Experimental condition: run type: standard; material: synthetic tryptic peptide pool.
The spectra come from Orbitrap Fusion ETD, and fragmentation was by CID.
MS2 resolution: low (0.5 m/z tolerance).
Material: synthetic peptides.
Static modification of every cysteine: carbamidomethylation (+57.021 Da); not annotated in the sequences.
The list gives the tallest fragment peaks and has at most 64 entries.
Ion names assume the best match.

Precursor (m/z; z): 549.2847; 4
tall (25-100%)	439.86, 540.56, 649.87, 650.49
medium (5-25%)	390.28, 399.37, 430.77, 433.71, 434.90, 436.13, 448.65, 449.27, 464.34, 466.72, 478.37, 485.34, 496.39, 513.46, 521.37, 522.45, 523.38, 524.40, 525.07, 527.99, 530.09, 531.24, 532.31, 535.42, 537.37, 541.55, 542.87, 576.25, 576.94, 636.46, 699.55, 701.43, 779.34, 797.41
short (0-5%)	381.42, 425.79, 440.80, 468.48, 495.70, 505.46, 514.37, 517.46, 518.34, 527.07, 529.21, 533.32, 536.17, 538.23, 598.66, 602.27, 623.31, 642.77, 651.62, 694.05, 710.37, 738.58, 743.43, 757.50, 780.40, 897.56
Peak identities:
576.25 → y10^2
649.87 → y11^2 +F
433.71 → y11^3
699.55 → y12^2 +V
623.31 → b6
710.37 → b7 +S
797.41 → b8 +S
448.65 → b9^2 +V
522.45 → b10^2 +F
531.24 → y4-NH3
779.34 → b8-H2O
780.40 → b8-H2O isotope
Peptide call: LHVSGESSVFSESGKDFLLR
ID confidence: 0.99
Modified residues: none | Molecular formula: C97H152N26O32 | Monoisotopic mass: 2193.1066 Da | Precursor mass error: +1.4 ppm | Intensity explained: 29% | Cleavages seen: 5 of 19